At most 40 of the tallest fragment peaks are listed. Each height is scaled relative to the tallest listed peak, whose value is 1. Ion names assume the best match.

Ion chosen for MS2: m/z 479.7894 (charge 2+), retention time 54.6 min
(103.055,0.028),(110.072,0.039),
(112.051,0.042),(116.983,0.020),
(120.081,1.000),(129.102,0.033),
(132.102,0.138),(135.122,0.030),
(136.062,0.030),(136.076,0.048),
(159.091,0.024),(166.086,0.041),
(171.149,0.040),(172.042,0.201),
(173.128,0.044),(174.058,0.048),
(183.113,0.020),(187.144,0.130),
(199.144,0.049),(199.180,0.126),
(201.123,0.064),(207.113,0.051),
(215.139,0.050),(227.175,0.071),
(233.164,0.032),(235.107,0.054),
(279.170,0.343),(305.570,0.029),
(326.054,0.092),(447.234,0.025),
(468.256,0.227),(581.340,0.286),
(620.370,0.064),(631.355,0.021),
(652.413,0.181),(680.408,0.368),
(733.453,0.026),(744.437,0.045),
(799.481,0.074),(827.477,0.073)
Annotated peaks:
  447.234 y4+
  631.355 y6+
  744.437 y7+
  215.139 b2+
  129.102 y1-H2O+
  187.144 a2+
  159.091 imm(W)
Putative peptide: TLLAIGGWK
Probability: 0.90
Mods: none
Calculated mass: 957.5648 Da
Share of listed intensity explained: 8%
Bond coverage: 3 of 8
Neutral mass: 957.564 Da
Residues whose order the peaks leave open: T1-L2, A4-I5, G6-K9

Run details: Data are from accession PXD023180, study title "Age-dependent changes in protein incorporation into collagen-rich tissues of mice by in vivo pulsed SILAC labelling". The sample was taken from Mus musculus. Sample details: treatment: pulsed SILAC heavy lysine diet. The sample was digested using trypsin. Fragment ions were generated by HCD.